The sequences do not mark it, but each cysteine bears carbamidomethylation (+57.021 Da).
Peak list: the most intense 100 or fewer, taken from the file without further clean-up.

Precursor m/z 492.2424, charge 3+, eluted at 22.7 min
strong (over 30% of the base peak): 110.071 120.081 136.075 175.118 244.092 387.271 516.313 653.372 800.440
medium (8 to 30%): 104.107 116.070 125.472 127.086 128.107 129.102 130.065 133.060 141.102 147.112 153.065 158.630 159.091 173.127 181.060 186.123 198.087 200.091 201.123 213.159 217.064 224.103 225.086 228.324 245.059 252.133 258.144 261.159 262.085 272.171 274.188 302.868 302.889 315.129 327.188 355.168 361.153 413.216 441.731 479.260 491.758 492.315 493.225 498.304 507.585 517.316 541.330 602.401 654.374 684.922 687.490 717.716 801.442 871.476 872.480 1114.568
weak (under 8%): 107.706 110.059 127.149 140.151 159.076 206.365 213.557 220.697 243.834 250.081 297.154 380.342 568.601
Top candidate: M(+15.99)NVDQAFHELVR (confidence 99%)
Modifications: oxidation on M1
Chemical formula: C63H99N19O20S
Precursor error: +1.3 ppm
Bond coverage: 9 of 11
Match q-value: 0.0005
Taxon: Mus musculus
Order not shown by the fragments: M1-N2, D4-Q5
Assignments:
110.071	Imm-H
120.081	Imm-F
175.118	y1
198.087	b2-CH4SO
213.159	internal LV
244.092	internal DQ
245.059	b2-NH3
262.085	b2
274.188	y2
297.154	b3-CH4SO
315.129	internal DQA
327.188	y5(2+)
361.153	b3
387.271	y3
479.260	internal HELV
498.304	y4-H2O
516.313	y4
517.316	y4 13C
653.372	y5
654.374	y5 13C
800.440	y6
801.442	y6 13C
871.476	y7
872.480	y7 13C
1114.568	y9

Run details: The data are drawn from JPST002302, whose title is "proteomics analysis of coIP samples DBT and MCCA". The specimen is from Mus musculus. Sample conditions: genotype: wild type; treatment: IgG control pull-down. Protease: trypsin. Instrument = Q Exactive; fragmentation = HCD.